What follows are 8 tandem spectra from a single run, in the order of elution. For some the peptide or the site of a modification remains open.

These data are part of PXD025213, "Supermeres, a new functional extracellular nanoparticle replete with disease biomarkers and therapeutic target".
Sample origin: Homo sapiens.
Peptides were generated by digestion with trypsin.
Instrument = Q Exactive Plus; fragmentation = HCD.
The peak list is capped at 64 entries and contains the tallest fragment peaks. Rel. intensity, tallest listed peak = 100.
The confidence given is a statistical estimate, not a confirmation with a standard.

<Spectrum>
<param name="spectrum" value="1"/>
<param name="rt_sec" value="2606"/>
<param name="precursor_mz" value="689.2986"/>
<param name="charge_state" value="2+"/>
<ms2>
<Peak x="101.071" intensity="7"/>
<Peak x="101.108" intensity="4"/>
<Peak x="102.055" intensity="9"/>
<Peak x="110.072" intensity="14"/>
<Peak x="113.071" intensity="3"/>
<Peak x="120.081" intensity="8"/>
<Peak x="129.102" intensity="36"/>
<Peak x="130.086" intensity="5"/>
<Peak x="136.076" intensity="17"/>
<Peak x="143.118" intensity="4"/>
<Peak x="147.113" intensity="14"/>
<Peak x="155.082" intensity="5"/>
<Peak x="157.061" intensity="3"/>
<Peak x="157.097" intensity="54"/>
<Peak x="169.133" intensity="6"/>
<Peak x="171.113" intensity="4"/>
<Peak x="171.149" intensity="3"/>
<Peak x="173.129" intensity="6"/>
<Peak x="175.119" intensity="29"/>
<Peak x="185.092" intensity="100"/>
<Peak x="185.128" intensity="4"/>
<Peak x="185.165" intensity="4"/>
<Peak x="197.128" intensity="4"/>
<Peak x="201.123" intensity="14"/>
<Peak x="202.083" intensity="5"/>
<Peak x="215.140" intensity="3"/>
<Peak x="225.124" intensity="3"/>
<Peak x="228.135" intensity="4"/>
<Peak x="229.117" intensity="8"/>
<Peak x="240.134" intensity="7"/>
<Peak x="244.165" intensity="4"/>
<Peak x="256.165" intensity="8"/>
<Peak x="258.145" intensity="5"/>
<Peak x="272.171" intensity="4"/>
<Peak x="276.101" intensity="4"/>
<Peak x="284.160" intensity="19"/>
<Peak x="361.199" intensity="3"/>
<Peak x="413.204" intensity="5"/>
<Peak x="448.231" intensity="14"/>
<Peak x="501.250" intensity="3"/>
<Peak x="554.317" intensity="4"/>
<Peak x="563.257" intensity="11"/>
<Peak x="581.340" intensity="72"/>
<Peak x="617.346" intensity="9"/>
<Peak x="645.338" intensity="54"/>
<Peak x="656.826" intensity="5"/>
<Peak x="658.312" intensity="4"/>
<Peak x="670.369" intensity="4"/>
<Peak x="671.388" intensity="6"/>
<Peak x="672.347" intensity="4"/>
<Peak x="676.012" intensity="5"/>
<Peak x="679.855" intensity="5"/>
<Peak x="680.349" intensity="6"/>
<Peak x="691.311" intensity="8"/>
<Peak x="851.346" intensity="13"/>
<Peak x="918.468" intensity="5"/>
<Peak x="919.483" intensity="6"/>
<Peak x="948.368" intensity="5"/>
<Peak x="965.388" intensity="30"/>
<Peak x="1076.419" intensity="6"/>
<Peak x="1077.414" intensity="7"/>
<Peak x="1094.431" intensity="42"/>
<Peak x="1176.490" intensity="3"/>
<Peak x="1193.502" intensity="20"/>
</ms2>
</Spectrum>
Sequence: (+26.02)-SAVENC(+57.02)QDSWR
Estimated confidence: 80%
Precursor neutral mass: 1376.583 Da
Fragment assignments: b2+ at 185.092 | a2+ at 157.097 | y8+ at 1094.431 | y7+ at 965.388 | y1+ at 175.119 | y9+ at 1193.502 | b3+ at 284.160 | int(VE-CO) at 201.123 | y3+ at 448.231 | y6+ at 851.346 | y4+ at 563.257 | E immonium at 102.055 | int(VE) at 229.117 | y5+ at 691.311 | a3+ at 256.165 | Q immonium at 101.071 | y8-NH3+ at 1077.414 | y8-H2O+ at 1076.419 | b4+ at 413.204 | y7-NH3+ at 948.368 | int(AV) at 171.113 | int(AV-CO) at 143.118 | y2+ at 361.199

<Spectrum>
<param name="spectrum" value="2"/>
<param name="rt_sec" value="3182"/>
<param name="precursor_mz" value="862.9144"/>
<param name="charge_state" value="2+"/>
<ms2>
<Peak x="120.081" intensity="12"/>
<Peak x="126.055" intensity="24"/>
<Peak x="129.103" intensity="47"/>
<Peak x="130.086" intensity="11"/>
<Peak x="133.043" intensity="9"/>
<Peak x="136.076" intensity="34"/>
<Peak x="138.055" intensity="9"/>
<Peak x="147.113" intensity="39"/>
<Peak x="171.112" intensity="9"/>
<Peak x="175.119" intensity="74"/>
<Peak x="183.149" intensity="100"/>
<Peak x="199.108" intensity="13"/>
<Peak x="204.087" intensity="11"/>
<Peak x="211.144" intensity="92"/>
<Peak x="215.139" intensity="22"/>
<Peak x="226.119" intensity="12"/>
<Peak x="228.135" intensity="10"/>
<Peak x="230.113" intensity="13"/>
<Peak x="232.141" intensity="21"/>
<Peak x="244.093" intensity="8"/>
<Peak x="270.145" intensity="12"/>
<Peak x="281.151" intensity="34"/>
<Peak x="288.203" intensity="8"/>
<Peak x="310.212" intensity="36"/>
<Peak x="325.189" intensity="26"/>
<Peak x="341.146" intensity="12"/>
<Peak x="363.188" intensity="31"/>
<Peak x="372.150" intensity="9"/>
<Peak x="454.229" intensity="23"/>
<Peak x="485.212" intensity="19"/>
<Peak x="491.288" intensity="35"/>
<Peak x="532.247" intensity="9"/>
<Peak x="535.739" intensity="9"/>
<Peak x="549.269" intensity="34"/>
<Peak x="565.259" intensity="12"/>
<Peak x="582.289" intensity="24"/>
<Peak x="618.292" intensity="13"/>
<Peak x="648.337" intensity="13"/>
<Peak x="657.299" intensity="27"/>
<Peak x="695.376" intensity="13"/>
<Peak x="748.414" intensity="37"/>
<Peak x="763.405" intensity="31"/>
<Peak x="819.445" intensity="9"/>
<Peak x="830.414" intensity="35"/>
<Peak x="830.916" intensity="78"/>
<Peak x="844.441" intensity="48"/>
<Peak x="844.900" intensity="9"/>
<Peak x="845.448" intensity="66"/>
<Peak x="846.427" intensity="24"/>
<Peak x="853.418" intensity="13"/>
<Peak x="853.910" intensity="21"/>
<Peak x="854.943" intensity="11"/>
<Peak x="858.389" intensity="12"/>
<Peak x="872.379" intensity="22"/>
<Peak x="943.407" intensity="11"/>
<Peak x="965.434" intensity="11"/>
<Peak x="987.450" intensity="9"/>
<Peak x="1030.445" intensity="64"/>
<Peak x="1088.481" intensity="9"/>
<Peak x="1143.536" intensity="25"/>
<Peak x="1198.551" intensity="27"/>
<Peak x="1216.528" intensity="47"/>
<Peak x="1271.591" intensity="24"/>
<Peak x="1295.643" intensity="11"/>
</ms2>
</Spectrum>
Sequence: (+26.02)-IANEQISASSTYSDGR
Estimated confidence: 85%
Share of listed intensity explained: 37% | Source protein: Neuropilin-2 (NRP2, O60462) | Organism: Homo sapiens | Precursor neutral mass: 1723.814 Da | Residues whose order the peaks leave open: I1-A2, S9-D14
Fragment assignments: a2+ at 183.149 | b2+ at 211.144 | y1+ at 175.119 | y10+ at 1030.445 | Y immonium at 136.076 | b3+ at 325.189 | y11+ at 1143.536 | b5+ at 582.289 | y12+ at 1271.591 | b4+ at 454.229 | y8+ at 872.379 | y2+ at 232.141 | p-H2O++ at 853.910 | b6+ at 695.376 | b5-NH3+ at 565.259 | y9+ at 943.407 | int(NEQ) at 372.150

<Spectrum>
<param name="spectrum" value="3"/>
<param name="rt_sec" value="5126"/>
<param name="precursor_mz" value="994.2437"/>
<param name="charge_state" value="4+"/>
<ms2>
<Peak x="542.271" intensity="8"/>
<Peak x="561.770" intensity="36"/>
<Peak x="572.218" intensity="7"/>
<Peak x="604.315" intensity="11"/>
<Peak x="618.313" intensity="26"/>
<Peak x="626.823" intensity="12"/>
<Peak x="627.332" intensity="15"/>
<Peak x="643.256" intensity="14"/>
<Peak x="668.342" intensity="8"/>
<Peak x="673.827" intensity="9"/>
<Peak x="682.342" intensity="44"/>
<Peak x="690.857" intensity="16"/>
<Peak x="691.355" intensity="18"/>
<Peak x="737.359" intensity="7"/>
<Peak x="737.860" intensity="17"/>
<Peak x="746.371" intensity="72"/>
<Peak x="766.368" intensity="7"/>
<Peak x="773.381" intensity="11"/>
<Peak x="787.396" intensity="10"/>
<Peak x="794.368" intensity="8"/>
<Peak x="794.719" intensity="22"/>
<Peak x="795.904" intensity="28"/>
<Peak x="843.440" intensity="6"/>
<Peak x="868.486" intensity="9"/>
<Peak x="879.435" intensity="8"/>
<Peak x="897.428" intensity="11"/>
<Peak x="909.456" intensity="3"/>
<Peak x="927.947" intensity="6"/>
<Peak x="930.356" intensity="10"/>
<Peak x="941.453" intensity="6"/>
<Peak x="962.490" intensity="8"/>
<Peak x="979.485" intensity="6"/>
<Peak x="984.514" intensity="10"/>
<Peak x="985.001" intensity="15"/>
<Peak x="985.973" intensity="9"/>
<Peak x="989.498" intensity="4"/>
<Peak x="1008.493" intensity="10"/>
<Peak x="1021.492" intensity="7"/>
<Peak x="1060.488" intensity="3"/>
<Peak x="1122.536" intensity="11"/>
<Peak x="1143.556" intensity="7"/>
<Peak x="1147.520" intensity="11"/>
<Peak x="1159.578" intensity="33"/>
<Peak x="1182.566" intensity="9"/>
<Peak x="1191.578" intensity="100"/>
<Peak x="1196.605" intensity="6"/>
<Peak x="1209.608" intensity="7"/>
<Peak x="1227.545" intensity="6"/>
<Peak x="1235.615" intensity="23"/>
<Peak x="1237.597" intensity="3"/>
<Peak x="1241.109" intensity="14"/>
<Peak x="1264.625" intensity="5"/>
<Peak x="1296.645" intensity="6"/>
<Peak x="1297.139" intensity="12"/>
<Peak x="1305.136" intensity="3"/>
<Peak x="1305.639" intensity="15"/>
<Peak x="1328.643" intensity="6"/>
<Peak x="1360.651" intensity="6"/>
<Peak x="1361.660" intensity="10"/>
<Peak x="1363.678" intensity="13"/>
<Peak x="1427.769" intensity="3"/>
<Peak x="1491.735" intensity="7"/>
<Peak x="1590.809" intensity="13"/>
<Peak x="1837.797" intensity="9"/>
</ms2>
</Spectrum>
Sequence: SGLFHSHLENLQQVPTSELHEQVTLSYGM(+15.99)FENKR selected as M+2
Estimated confidence: 90%
Share of listed intensity explained: 69% | Source protein: Beta-1,3-N-acetylglucosaminyltransferase lunatic fringe (LFNG, Q8NES3) | Organism: Homo sapiens | Precursor neutral mass: 3972.946 Da (M+2 peak) | Residues whose order the peaks leave open: S1-H5, S6-H7, L8-E9, P15-L19, H20-V23, T24-L25, G28-R34
Fragment assignments: y20++ at 1191.578 | b13++ at 746.371 | b12++ at 682.342 | b10++ at 561.770 | y20-CH4SO++ at 1159.578 | b14++ at 795.904 | b11++ at 618.313 | b11+ at 1235.615 | y20+++ at 794.719 | b13-NH3++ at 737.860 | y22++ M+1 at 1305.639 | y21++ at 1241.109 | b12+ at 1363.678 | b14+ at 1590.809 | b23-H2O++ at 1297.139 | b10+ at 1122.536 | y9+ at 1147.520 | y7+ at 897.428 | b9+ at 1008.493 | y11+ at 1361.660 | b14-NH3++ at 787.396 | y20-H2O++ at 1182.566 | b12-NH3++ at 673.827 | b5+ at 542.271 | b7+ at 766.368 | b13-H2O++ at 737.359 | b13+ at 1491.735 | y15++ at 927.947 | y23-NH3++ at 1360.651 | y10-CH4SO+ at 1196.605 | y22++ at 1305.136 | y8+ at 1060.488

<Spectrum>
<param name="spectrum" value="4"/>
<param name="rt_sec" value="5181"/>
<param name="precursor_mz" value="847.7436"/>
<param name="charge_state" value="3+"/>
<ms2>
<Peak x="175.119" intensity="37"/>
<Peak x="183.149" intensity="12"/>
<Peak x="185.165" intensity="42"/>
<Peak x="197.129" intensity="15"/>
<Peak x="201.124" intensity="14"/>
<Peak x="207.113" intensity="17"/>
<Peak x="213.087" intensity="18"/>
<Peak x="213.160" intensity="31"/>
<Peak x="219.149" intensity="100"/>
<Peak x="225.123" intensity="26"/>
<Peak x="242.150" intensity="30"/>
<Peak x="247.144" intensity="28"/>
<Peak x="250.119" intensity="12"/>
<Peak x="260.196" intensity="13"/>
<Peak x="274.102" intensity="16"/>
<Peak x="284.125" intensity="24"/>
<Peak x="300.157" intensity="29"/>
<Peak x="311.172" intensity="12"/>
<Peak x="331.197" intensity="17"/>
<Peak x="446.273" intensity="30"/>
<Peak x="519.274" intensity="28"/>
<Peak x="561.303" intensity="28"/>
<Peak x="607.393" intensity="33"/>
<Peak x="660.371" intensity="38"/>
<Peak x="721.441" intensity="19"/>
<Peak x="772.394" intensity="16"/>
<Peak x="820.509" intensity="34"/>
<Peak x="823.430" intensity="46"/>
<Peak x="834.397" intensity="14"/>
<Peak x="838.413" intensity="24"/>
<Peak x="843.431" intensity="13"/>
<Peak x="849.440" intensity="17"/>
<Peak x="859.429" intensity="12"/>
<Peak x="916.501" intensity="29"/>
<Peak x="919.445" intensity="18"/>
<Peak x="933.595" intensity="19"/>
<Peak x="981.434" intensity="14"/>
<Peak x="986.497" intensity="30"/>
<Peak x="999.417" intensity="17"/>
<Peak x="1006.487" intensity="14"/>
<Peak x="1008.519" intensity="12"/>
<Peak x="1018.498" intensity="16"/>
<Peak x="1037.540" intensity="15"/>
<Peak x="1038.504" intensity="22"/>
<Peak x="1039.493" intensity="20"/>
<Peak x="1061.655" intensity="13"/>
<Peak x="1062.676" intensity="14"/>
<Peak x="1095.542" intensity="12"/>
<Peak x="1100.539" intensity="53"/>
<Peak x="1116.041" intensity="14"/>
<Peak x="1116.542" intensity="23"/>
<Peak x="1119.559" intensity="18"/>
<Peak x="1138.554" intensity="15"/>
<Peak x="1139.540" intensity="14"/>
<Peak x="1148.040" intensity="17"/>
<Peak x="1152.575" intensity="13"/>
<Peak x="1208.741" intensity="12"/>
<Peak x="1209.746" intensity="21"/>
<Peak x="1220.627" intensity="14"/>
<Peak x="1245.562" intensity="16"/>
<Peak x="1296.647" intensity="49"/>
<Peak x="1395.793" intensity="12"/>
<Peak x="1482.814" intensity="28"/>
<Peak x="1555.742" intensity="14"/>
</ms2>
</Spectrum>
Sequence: FVDGLM(+15.99)IH(+57.02)SGDPVNYYVDTAVR
Estimated confidence: 35%
Precursor neutral mass: 2540.209 Da
Fragment assignments: a2+ at 219.149 | y9+ at 1100.539 | y11+ at 1296.647 | y7+ at 823.430 | y6+ at 660.371 | y1+ at 175.119 | y4+ at 446.273 | y8+ at 986.497 | y5+ at 561.303 | b2+ at 247.144 | y20-CH4SO++ M+1 at 1116.542 | y20++ at 1148.040 | b11+ at 1245.562 | b14+ at 1555.742 | y20-NH3++ at 1139.540 | y20-CH4SO++ at 1116.041 | int(PVN) at 311.172

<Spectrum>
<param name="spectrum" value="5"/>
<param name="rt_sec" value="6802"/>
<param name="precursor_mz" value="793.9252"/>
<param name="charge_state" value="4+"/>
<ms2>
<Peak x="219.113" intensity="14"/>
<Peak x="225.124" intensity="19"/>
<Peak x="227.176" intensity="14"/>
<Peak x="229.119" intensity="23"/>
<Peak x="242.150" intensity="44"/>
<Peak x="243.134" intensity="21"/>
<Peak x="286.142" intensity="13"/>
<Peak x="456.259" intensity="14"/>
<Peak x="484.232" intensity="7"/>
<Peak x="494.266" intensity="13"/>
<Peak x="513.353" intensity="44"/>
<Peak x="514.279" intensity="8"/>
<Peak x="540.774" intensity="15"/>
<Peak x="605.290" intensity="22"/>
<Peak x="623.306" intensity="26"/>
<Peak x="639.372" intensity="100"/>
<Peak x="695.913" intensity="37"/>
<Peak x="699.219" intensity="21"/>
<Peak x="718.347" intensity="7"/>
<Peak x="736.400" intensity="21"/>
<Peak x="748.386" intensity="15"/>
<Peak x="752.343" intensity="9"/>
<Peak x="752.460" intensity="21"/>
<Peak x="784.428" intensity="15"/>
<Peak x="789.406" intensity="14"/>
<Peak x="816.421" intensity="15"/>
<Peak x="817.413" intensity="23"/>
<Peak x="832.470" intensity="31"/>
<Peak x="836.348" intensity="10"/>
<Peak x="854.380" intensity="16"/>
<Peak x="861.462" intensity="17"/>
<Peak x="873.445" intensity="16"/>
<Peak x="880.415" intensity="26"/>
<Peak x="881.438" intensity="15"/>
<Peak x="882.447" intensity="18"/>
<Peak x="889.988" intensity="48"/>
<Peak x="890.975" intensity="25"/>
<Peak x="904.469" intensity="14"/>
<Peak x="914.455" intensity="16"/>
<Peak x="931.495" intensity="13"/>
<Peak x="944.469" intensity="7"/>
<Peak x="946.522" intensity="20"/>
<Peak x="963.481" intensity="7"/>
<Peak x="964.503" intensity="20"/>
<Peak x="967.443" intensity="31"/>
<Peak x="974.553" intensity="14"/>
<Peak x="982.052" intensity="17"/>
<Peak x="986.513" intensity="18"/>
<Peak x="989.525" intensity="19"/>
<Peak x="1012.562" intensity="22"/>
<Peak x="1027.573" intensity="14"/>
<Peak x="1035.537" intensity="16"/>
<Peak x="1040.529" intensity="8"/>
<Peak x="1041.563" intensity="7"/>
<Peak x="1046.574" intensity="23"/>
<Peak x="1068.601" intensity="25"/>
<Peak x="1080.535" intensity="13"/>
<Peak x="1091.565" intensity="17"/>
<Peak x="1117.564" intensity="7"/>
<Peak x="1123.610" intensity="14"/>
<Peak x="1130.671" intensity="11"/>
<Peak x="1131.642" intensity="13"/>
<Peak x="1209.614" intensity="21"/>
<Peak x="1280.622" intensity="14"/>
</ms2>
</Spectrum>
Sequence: unknown
Precursor neutral mass: 3171.672 Da

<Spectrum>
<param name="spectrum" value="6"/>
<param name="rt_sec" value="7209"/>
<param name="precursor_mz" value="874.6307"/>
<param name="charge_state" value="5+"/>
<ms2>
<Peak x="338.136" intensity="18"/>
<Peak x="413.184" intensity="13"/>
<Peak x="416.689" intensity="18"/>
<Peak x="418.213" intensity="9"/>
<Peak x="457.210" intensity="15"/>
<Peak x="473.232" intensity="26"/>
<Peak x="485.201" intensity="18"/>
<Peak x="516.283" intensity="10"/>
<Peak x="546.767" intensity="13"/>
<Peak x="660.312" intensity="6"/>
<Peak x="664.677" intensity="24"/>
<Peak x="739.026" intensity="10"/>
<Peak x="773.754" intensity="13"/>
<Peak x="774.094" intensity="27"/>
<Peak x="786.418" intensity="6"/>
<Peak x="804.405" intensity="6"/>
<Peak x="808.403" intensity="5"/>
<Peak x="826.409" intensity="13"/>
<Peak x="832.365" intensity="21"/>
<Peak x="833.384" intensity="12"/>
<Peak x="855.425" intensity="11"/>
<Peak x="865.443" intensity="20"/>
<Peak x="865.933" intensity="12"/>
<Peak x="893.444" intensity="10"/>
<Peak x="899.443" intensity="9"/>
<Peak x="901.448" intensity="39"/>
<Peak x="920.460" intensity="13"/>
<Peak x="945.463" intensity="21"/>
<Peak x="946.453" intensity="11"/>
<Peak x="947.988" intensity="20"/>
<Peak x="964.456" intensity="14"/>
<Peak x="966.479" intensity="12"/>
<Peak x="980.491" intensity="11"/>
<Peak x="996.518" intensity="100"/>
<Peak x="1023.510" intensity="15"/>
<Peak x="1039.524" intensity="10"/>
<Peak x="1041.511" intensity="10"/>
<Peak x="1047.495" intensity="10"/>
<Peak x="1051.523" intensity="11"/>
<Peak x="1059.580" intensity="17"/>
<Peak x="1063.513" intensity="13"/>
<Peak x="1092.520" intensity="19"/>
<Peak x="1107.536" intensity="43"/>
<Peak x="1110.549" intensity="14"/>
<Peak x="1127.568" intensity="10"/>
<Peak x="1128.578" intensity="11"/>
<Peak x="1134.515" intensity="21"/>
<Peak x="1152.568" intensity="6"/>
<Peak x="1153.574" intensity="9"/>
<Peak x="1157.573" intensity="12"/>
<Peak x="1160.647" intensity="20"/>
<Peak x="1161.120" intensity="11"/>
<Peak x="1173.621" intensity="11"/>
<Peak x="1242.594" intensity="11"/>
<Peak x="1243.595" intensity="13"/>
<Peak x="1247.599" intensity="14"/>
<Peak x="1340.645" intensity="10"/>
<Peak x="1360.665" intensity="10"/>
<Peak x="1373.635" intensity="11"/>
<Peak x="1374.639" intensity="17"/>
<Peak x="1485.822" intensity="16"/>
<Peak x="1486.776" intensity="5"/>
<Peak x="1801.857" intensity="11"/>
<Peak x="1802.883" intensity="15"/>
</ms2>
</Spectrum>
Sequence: GHHTDVANIFPATFVTAEM(+15.99)VPWEPGTWLISC(+57.02)QVNSHFR selected as M+1
Estimated confidence: 90%
Share of listed intensity explained: 30% | Source protein: Hephaestin (HEPH, Q9BQS7) | Organism: Homo sapiens | Precursor neutral mass: 4368.117 Da (M+1 peak) | Residues whose order the peaks leave open: G1-N8, P11-V15, T16-V20, P21-E23, P24-L28, S30-R38
Fragment assignments: y18++ at 1107.536 | y15++ at 901.448 | b9++ at 473.232 | b8+ at 832.365 | y9+ at 1134.515 | b9+ at 945.463 | b10+ at 1092.520 | b8++ at 416.689 | y10+ at 1247.599 | b12-NH3+ at 1243.595 | int(PWE) at 413.184 | b10++ at 546.767 | b18-NH3++ at 946.453 | b12-H2O+ at 1242.594 | int(PATFV) at 516.283 | b15++ at 804.405

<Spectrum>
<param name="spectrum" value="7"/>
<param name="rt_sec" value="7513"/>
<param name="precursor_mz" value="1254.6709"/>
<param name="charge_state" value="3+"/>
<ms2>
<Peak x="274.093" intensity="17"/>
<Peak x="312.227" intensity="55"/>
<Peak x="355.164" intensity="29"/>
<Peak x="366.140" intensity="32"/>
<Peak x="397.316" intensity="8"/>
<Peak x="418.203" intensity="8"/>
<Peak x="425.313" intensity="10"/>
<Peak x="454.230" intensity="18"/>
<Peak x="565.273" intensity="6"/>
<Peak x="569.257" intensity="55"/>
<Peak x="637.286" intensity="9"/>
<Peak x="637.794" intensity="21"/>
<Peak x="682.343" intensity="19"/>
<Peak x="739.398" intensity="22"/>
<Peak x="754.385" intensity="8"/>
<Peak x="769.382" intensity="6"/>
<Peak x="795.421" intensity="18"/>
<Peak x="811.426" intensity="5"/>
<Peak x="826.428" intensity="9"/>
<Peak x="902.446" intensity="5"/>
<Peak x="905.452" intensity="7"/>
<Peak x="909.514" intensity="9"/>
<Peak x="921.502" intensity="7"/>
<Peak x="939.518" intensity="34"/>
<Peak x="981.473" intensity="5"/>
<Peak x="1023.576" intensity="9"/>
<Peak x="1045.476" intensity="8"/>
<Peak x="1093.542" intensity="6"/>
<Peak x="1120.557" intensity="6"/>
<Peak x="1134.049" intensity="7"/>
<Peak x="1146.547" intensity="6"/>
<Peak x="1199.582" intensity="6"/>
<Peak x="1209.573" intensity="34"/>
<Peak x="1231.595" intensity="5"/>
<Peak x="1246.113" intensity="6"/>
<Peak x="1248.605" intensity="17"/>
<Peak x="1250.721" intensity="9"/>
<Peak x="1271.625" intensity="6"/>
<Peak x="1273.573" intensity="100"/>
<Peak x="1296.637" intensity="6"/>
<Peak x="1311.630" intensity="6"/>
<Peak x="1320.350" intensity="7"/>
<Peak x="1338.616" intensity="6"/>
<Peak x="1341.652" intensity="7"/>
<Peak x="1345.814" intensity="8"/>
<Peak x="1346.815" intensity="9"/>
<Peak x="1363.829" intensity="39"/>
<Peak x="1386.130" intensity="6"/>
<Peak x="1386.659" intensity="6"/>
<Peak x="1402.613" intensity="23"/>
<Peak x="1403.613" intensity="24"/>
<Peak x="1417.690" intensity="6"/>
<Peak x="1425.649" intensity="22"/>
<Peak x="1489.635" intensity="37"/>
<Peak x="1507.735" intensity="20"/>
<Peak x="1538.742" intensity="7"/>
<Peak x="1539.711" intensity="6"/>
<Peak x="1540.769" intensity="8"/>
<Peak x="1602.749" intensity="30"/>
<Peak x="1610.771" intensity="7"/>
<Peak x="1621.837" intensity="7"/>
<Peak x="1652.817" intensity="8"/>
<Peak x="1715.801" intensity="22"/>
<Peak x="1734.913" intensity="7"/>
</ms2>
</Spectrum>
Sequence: IVVIPGKVEEVSLPEQ(+0.98)VDIIISEPMGYM(+15.99)LFNER selected as M+1
Estimated confidence: 55%
Other contenders: IVVIPGKVEEVSLPEQVDIIISEPMGYM(+15.99)LFNER selected as M+2 - 30%
Deamidation and a 13C precursor both add about 1 Da.
Source protein: Histone-arginine methyltransferase CARM1 (CARM1, Q86X55) | Organism: Homo sapiens | Precursor neutral mass: 3760.991 Da (M+1 peak)
Fragment assignments for the first candidate: y10+ at 1273.573 | b3+ at 312.227 | b13+ at 1363.829 | y12+ at 1489.635 | y10-CH4SO+ at 1209.573 | y13+ at 1602.749 | y11+ M+1 at 1403.613 | y11+ at 1402.613 | y12-CH4SO+ at 1425.649 | y14+ at 1715.801 | b4+ at 425.313 | b12+ at 1250.721 | b17++ at 909.514 | y10++ at 637.286 | b13-NH3+ at 1346.815 | b19++ at 1023.576 | y3+ at 418.203 | b13-H2O+ at 1345.814 | a4+ at 397.316 | y8+ at 1045.476 | y11-CH4SO+ at 1338.616 | y20++ at 1199.582 | y4+ at 565.273 | y8-CH4SO+ at 981.473

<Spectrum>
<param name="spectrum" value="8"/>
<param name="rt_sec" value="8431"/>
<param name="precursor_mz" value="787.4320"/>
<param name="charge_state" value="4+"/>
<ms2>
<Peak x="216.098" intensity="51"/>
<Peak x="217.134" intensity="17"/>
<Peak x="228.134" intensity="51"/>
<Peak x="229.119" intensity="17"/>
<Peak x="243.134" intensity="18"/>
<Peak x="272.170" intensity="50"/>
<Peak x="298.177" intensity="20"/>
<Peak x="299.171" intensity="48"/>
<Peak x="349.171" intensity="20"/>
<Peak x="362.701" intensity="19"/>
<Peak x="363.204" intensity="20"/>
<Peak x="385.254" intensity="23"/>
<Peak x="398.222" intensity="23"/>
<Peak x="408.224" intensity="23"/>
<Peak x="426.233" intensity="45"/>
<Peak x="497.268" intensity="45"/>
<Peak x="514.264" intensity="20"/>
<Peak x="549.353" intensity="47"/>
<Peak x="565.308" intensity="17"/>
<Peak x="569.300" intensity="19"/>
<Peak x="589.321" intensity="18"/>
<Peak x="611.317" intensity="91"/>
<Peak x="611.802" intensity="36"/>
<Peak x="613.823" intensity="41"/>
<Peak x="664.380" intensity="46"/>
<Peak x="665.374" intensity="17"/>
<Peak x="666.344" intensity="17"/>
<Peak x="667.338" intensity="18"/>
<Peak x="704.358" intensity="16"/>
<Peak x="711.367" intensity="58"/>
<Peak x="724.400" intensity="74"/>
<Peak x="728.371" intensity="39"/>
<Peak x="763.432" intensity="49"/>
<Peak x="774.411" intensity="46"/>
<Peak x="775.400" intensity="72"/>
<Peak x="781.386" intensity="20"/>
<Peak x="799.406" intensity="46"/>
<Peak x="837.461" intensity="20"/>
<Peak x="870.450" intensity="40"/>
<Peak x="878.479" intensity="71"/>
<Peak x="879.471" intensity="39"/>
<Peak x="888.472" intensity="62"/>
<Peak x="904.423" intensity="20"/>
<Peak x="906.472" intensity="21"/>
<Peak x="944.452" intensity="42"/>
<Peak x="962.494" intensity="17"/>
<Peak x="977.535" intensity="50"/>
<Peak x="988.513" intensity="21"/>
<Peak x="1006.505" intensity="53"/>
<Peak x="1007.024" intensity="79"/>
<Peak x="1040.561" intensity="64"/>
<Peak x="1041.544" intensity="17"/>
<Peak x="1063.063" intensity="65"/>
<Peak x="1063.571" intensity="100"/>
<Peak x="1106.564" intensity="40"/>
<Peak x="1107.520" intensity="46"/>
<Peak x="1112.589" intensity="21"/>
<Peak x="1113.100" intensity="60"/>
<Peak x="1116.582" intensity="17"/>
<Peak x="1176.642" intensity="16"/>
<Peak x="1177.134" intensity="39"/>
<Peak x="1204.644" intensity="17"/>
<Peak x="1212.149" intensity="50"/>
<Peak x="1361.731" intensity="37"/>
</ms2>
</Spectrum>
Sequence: (+26.02)-LASQANIAQVLAELKEYATEVDVDFVRK
Estimated confidence: 90%
Share of listed intensity explained: 44% | Precursor neutral mass: 3145.699 Da | Residues whose order the peaks leave open: L1-S3, A12-E13, L14-T19, F25-K28
Fragment assignments: y18++ M+1 at 1063.571 | b6+ at 611.317 | b7+ at 724.400 | y7+ at 878.479 | y18++ at 1063.063 | y17++ at 1006.505 | y8+ at 977.535 | y21++ at 1212.149 | y6+ at 763.432 | int(ANI) at 299.171 | y4+ at 549.353 | y5+ at 664.380 | b5+ at 497.268 | b4+ at 426.233 | y9+ at 1106.564 | y20++ M+1 at 1177.134 | b4-H2O+ at 408.224 | y3-NH3+ at 385.254 | y15++ at 906.472 | y19++ at 1112.589 | b3+ at 298.177 | y16-NH3++ at 962.494 | y20++ at 1176.642